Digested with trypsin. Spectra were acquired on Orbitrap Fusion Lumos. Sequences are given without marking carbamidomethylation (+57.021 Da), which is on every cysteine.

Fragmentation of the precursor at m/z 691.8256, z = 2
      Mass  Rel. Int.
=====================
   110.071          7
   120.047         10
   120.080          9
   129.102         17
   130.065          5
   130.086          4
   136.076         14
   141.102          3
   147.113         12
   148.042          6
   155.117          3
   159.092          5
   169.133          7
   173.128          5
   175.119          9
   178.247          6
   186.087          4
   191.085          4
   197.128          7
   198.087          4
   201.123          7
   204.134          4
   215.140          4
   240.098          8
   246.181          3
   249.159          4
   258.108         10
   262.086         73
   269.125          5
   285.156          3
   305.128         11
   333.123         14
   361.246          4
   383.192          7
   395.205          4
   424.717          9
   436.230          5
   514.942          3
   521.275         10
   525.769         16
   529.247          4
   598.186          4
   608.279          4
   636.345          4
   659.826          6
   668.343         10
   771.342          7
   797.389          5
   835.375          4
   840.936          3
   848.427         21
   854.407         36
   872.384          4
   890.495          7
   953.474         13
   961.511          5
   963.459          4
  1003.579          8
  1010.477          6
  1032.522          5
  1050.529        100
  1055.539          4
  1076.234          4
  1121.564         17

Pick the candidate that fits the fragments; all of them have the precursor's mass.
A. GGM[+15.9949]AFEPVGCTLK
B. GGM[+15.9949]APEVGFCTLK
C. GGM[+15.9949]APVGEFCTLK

C, which is GGM[+15.9949]APVGEFCTLK.

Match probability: 99%
Peaks accounted for:
147.113: y1
361.246: y3
521.275: y4
668.343: y5
797.389: y6
854.407: y7
953.474: y8
1050.529: y9
525.769: y9 2+
1121.564: y10
262.086: b3
333.123: b4
529.247: b6
129.102: y1-H2O
130.086: y1-NH3
1032.522: y9-H2O
198.087: b3-CH4SO
269.125: b4-CH4SO
305.128: a4
659.826: precursor-CH4SO 2+
169.133: internal PV-CO
197.128: internal PV
215.140: internal TL
383.192: internal PVGE
120.080: Imm-F